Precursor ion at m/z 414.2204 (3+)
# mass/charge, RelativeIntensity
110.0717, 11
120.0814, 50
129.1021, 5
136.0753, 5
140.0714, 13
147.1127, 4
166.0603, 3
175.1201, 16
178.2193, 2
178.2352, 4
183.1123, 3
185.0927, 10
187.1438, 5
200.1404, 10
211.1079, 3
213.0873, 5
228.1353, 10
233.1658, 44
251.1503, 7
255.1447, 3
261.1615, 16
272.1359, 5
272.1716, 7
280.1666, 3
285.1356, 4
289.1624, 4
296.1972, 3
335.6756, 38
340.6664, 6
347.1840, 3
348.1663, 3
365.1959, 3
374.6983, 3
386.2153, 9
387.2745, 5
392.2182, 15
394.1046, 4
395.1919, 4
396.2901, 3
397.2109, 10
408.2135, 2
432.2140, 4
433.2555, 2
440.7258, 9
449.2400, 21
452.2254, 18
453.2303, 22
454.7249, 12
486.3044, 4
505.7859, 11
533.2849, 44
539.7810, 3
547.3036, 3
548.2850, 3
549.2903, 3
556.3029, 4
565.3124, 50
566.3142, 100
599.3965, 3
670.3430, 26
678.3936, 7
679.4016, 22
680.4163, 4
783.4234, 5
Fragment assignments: 175.1201 y1 +R, 272.1716 y2 +P, 386.2153 y3 +N, 533.2849 y4 +F, 670.3430 y5 +H, 335.6756 y5 2+, 783.4234 y6 +L, 392.2182 y6 2+, 449.2400 y7 2+ +N, 505.7859 y8 2+ +L, 556.3029 y9 2+ +T, 255.1447 y2-NH3, 440.7258 y7-NH3 2+, 547.3036 y9-H2O 2+, 213.0873 b2-H2O, 408.2135 parent-H2O 3+, 365.1959 internal NLH, 110.0717 imm. H, 120.0814 imm. F
First choice: ETLNLHFNPR, probability 0.99
Mods: none
Formula: C55H85N17O16
Error: +2.7 ppm
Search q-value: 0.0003
Protein: Galectin-2 (Lgals2, Q9CQW5)
Organism: Mus musculus
Precursor neutral mass: 1239.639 Da
Stretches of unproven order: none

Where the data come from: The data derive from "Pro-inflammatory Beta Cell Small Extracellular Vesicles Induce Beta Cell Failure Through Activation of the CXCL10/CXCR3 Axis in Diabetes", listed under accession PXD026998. The analysed material came from Mus musculus. Conditions of this sample: strain: MIN6; material: small extracellular vesicles from beta cells. Proteolysis was carried out with trypsin. Fragmentation: HCD; instrument: Orbitrap Fusion Lumos.